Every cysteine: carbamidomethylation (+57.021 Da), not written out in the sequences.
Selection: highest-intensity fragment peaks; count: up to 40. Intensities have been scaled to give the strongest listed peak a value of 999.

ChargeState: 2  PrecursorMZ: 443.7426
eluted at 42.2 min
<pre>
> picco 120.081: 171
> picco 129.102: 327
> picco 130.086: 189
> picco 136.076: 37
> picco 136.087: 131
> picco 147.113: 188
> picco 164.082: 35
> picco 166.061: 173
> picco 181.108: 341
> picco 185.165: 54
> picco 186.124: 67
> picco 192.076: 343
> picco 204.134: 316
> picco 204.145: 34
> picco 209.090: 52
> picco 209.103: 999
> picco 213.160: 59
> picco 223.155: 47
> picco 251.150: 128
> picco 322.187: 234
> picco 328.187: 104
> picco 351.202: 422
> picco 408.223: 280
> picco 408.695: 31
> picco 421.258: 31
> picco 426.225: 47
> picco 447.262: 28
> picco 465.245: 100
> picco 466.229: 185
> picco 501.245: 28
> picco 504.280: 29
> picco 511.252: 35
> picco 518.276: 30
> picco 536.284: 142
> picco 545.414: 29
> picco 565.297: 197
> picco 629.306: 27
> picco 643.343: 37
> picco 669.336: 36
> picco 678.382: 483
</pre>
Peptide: AHLVDFGK (99%)
Formula: C41H63N11O11; Monoisotopic mass: 885.4709 Da; Mass error: -0.2 ppm; Matched intensity: 82%; Protein's organism: Trichoplusia ni
Assignments:
y1 147.113
y2 204.134
y3 351.202
y4 466.229
y5 565.297
y6 678.382
y7++ 408.223
b2 209.103
b3 322.187
b4 421.258
b5 536.284
y1-H2O 129.102
y1-NH3 130.086
y2-H2O 186.124
b5-H2O 518.276
a2 181.108
int(LV-CO) 185.165
int(LV) 213.160
int(HL-CO) 223.155
int(HL) 251.150
int(LVD) 328.187
int(HLVD) 465.245
immonium F 120.081

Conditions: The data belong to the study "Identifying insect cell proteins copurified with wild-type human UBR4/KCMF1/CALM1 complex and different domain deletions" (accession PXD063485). Material from Trichoplusia ni was analysed. Experimental condition: strain: High Five cells; material: purified recombinant human UBR4/KCMF1/CALM1 complex with copurified insect proteins; extract: HisTrap affinity and size-exclusion purification. Digested with trypsin. Acquired on Orbitrap Exploris 480 with HCD.